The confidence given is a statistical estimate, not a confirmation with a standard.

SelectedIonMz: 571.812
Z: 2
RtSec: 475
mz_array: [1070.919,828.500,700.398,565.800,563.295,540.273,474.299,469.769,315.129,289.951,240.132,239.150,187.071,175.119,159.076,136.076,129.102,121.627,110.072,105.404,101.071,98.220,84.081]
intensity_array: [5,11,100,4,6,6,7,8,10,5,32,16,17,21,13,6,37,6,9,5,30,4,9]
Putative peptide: GEQKPEVTVR [99%]
Modifications: none | Elemental formula: C48H83N15O17 | Share of listed intensity explained: 65% | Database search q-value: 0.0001 | From protein: Lysine--tRNA ligase (ASPBRDRAFT_36867, A0A1L9V152) | Position in protein: 117-126 | Species: Aspergillus brasiliensis | Precursor neutral mass: 1141.609 Da
Peak labels:
- 84.081: imm. K-NH3
- 101.071: imm. Q
- 159.076: a2
- 175.119: y1
- 187.071: b2
- 315.129: b3
- 469.769: y8-H2O++
- 474.299: y4
- 540.273: b5
- 563.295: p-NH3++
- 700.398: y6
- 828.500: y7

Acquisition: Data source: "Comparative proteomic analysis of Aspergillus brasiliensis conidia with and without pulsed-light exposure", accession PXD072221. The analysed material came from Aspergillus brasiliensis CBS 101740. Protease: trypsin. Analysis was carried out on Q Exactive HF.